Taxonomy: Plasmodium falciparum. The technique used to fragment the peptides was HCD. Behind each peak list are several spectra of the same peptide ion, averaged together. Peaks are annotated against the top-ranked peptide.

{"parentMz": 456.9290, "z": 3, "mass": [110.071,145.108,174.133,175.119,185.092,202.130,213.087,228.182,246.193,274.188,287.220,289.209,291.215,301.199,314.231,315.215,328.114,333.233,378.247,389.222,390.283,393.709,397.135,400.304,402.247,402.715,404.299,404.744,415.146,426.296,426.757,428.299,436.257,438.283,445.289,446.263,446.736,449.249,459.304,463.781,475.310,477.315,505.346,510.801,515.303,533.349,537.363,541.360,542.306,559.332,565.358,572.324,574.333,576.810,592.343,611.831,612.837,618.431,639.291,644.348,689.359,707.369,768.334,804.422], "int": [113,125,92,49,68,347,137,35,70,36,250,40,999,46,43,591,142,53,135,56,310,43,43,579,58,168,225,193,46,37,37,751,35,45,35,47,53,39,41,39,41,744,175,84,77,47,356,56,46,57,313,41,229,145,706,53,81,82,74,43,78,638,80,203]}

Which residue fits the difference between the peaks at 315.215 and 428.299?
A difference of 113.084 is observed; it matches leucine or isoleucine (L/I), residue mass 113.084.

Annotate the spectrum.
m/z 291.215: y1
m/z 390.283: y2
m/z 477.315: y3
m/z 592.343: y4
m/z 707.369: y5
m/z 804.422: y6
m/z 402.715: y6 2+
m/z 202.130: b1
m/z 315.215: b2
m/z 428.299: b3
m/z 565.358: b4
m/z 389.222: b6 2+
m/z 446.736: b7 2+
m/z 274.188: y1-NH3
m/z 459.304: y3-H2O
m/z 574.333: y4-H2O
m/z 689.359: y5-H2O
m/z 393.709: y6-H2O 2+
m/z 287.220: a2
m/z 400.304: a3
m/z 537.363: a4
m/z 185.092: int. PD-CO
m/z 213.087: int. PD
m/z 328.114: int. PDD
m/z 415.146: int. PDDS
m/z 110.071: imm H
m/z 145.108: cleaved tag

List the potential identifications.
* [iTRAQ4plex]-GLIHPDDSVK[iTRAQ4plex] 99%

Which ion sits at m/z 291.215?
m/z 291.215 is assigned as y1, that is, the last residue (K), charge 1+.